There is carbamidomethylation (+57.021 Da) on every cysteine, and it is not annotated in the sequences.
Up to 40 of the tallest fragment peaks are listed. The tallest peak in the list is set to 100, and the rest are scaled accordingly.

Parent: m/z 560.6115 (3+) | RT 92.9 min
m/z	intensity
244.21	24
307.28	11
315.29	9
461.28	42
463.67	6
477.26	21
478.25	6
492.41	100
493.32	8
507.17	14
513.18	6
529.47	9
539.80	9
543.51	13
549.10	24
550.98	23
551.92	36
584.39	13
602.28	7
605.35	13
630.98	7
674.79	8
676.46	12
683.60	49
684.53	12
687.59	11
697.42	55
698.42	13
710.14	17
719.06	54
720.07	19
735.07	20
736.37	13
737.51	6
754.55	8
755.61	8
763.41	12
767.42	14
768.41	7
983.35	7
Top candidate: GWAPTAIGYSAQGLCK
Certainty: firm, 99%
Chemical formula: C75H114N20O22S; Precursor mass error: -0.6 ppm; Bonds covered: 13 of 15; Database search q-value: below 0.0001; Neutral mass: 1678.813 Da; Order not shown by the fragments: G1-W2, P4-T5
Assignments:
244.21  b2
307.28  y2
315.29  b3
463.67  y8(2+)
477.26  y4
478.25  y4+i
492.41  y9(2+)
513.18  b5
529.47  b11-H2O(2+)
539.80  y10-H2O(2+)
549.10  y10(2+)
584.39  b6 or y11(2+)
602.28  b12(2+)
605.35  y5
630.98  b13(2+)
676.46  y6
683.60  y13(2+)
687.59  b14(2+)
697.42  b7
698.42  b7+i
710.14  y14-H2O(2+)
719.06  y14(2+)
754.55  b8
763.41  y7
767.42  b15(2+)

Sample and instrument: The material is from Magallana gigas. Recorded for this sample: material: gill mitochondria; extract: phosphoprotein-enriched mitochondrial proteins. Protease: trypsin. Fragmentation method: CID. Fragment masses are of low resolution, good to about 0.5 m/z.